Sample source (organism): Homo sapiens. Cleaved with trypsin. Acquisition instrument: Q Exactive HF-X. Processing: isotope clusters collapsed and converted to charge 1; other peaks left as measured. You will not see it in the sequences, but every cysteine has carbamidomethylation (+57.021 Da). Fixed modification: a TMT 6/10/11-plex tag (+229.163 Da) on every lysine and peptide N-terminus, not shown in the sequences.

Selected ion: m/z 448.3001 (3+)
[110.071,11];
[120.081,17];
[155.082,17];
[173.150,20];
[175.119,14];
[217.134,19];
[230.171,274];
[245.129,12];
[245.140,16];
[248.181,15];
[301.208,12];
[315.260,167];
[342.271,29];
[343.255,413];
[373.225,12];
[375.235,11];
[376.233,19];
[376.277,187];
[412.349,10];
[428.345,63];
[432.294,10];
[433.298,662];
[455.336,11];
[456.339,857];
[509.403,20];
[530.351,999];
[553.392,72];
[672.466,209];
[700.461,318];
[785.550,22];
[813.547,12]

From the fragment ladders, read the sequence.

The neutral mass of the precursor (m/z 448.3001, 3+) is 1341.878 Da.

We read the y series from the C-terminus, starting from water plus a proton (19.018):
y1 376.277: +357.259 = K(+229.16)
y2 433.298: +57.021 = G
y3 530.351: +97.053 = P
How far from the last y ion to MH+? 812.53 = an unresolved gap

b series, N-terminal end first, starting from the mass of a proton (1.007):
b1 343.255: +342.248 = L/I with the terminal +229.16
b2 456.339: +113.084 = L/I
b3 553.392: +97.053 = P
b4 700.461: +147.069 = F
b5 813.547: +113.086 = L/I
From the final b ion to the whole peptide (MH+ minus water): 511.33 = an unresolved gap

Matched to IIPFLPGK, 1341.879 Da calc. The masses do not tell L from I, so that choice is not read from the ladders.

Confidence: near certain
What each peak is:
mz,ion
376.28,y1
433.30,y2
530.35,y3
343.26,b1
456.34,b2
553.39,b3
700.46,b4
813.55,b5
315.26,a1
428.35,a2
672.47,a4
785.55,a5
155.08,internal-PG
217.13,internal-PF-CO
245.13,internal-PF
120.08,imm. F
230.17,tag ion